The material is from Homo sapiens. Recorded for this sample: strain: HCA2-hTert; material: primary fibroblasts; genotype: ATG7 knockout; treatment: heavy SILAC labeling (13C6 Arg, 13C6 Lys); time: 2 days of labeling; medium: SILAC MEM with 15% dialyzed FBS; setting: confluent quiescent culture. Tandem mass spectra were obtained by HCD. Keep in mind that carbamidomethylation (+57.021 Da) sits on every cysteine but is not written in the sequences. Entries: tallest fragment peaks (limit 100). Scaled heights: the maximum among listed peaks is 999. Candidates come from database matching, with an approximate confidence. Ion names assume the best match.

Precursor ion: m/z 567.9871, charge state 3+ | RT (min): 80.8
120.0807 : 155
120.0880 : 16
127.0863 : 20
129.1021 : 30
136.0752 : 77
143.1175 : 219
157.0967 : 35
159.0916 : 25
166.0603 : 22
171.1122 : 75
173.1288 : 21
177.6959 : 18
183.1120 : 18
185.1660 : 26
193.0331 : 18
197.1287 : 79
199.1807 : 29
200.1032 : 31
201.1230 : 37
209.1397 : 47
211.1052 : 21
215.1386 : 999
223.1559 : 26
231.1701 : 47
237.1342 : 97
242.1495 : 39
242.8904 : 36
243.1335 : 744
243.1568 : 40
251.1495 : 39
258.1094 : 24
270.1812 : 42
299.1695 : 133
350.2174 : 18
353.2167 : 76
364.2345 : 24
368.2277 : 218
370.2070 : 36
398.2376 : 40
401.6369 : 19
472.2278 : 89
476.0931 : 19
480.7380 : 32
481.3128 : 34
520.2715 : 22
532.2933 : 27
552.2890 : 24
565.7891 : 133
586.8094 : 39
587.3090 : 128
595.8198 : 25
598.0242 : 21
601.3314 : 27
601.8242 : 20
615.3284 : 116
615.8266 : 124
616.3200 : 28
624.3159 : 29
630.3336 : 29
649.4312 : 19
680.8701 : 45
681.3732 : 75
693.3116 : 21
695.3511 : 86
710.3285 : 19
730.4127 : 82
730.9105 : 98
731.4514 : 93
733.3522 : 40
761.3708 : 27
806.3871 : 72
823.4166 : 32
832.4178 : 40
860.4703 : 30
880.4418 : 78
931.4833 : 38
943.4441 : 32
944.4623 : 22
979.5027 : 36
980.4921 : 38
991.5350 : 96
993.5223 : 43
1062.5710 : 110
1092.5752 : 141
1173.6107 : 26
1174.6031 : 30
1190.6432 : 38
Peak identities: 129.1021: internal VG-CO, 143.1175: internal GI-CO, 157.0967: internal VG, 171.1122: internal GI, 200.1032: internal QA, 209.1397: internal HV-CO, 215.1386: a(2), 223.1559: internal HL-CO, 231.1701: y(2), 237.1342: internal HV, 242.1495: internal IQ, 243.1335: b(2), 251.1495: internal HL, 270.1812: internal VGI, 299.1695: internal GIQ, 350.2174: y(3)-H2O, 364.2345: internal HLI, 368.2277: y(3), 370.2070: internal GIQA, 398.2376: internal VGIQ, 481.3128: y(4), 586.8094: y(10)-H2O^2, 587.3090: y(10)-NH3^2, 595.8198: y(10)^2, 680.8701: y(12)^2, 730.4127: y(13)^2, 730.9105: y(13)^2+i, 731.4514: y(6), 991.5350: y(8), 1062.5710: y(9), 1173.6107: y(10)-NH3, 1190.6432: y(10)
Proposed sequence: LEVGIQAMEHLIHVL
How sure: 99%
Elemental formula: C77H128N20O21S; Precursor error: +6.5 ppm; Cleavages seen: 9 of 14